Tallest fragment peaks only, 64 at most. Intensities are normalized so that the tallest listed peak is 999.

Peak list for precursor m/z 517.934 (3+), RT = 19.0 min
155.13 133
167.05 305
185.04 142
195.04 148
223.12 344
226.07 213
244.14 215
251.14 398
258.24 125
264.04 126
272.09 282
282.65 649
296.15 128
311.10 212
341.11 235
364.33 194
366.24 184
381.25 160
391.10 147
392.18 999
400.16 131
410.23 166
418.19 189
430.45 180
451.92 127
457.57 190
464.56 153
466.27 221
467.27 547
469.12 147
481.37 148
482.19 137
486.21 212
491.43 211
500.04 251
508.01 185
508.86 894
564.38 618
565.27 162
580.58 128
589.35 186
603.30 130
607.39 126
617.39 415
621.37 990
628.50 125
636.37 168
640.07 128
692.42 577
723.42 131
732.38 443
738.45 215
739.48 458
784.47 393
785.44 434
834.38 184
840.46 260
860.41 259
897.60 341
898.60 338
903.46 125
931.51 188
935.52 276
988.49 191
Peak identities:
ion	m/z
y1	185.04
y4	410.23
y5	467.27
y6	564.38
y7	621.37
y8	692.42
y10	935.52
b4	392.18
b6	617.39
b7	732.38
b8	860.41
b9	931.51
b9²⁺	466.27
b10	988.49
a6	589.35
y6 isotope	565.27
Peptide call: R[Label:13C(6)15N(4)]GPAPQDQAGPGGAPR[Label:13C(6)15N(4)]
Probability correct: 99%
Molecular formula: C51[13C]12H102N16[15N]8O21 | Calculated mass: 1550.7817 Da | Share of listed intensity explained: 37% | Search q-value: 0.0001 | Protein's organism: Homo sapiens | Neutral mass: 1550.780 Da | Order taken from the database: R1-A4, P5-Q6, G13-P15

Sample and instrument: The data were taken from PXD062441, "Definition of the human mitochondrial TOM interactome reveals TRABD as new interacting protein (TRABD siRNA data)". The biological source of the sample is Homo sapiens. Sample conditions: strain: HEK293 Flp-In T-REx; material: whole cell lysate; medium: SILAC DMEM high glucose with 10% dialyzed FBS; time: 72 h after siRNA transfection; silac mix: TRABD siRNA versus non-targeting siRNA. Proteins were subjected to digestion with trypsin. Spectra from Orbitrap Ascend, fragmentation method HCD. Fragment masses are of low resolution, good to about 0.5 m/z.